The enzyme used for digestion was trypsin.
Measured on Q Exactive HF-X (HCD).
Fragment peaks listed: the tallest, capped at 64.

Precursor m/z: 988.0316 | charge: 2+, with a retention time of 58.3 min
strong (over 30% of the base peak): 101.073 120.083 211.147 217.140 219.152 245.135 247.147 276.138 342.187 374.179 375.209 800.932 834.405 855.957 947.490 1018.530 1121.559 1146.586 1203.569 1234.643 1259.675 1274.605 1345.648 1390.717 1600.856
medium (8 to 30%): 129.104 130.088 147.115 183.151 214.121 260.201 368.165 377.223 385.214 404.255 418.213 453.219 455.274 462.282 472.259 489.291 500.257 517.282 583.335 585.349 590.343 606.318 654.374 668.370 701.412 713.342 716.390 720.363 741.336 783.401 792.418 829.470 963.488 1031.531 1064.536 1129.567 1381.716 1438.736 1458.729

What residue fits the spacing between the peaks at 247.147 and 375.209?
The match is glutamine (Q): gap 128.062, residue mass 128.059.

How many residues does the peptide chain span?
Number of residues: 18.

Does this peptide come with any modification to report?
No.

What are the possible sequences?
VFQPLMLQALNNSDSAVK
Assignment confidence: very strong, 99%

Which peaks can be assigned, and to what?
imm Q: 101.073
imm F: 120.083
y1-H2O: 129.104
y1-NH3: 130.088
y1: 147.115
PL-CO internal: 183.151
PL internal: 211.147
a2: 219.152
b2: 247.147
FQ internal: 276.138
PLM internal: 342.187
b3: 375.209
y4: 404.255
PLML internal: 455.274
b4: 472.259
PLMLQ internal: 583.335
b5: 585.349
y6: 606.318
PLMLQA internal: 654.374
b6: 716.390
y7: 720.363
y15-NH3(2+): 792.418
y15(2+): 800.932
b7: 829.470
y8: 834.405
y16-H2O(2+): 855.957
y9: 947.490
y10: 1018.530
y11-NH3: 1129.567
y11: 1146.586
y12: 1259.675
y13: 1390.717
y15: 1600.856
Looks chimeric with: MIEYGFIGTGNMAQAMIK [z=2] - b2 245.135, y2 260.201, b3 374.179, y4 462.282, y5 590.343, b6 741.336, y9 963.488, y10 1064.536, y11 1121.559, y12 1234.643, y13 1381.716, y14 1438.736